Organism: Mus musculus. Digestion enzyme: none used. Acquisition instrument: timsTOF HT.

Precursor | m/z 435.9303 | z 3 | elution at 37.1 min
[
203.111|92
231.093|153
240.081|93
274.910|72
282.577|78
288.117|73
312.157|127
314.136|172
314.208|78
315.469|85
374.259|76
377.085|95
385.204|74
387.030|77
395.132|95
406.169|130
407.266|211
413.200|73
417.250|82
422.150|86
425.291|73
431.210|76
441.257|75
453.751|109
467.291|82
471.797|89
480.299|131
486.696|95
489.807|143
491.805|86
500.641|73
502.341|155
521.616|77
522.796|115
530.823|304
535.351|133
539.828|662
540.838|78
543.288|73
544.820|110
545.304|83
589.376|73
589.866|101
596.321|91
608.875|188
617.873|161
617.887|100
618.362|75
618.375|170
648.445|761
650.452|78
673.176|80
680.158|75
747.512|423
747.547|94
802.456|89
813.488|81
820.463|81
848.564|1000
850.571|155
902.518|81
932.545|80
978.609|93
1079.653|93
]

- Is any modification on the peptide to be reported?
  Negative.

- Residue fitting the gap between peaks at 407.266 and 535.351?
  Gap 128.085: lysine (K), residue mass 128.095.

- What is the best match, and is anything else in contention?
  AGVTETVLKFLK (99%)

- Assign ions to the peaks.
  y7 at 848.56, y5 at 648.45, y9++ at 539.83, y6 at 747.51, y9-H2O++ at 530.82, y3 at 407.27, y11-H2O++ at 608.88, y11++ iso1 at 618.38, y11++ at 617.87, internal LKFL at 502.34, y4 at 535.35, y8-H2O++ at 480.30, internal TVL at 314.21, y6++ at 374.26, internal VTET at 431.21, b9-H2O++ at 441.26

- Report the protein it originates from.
  Rap1 GTPase-GDP dissociation stimulator 1 (Rap1gds1, E9Q912), residues 401 to 412 (shared; other genes: 1).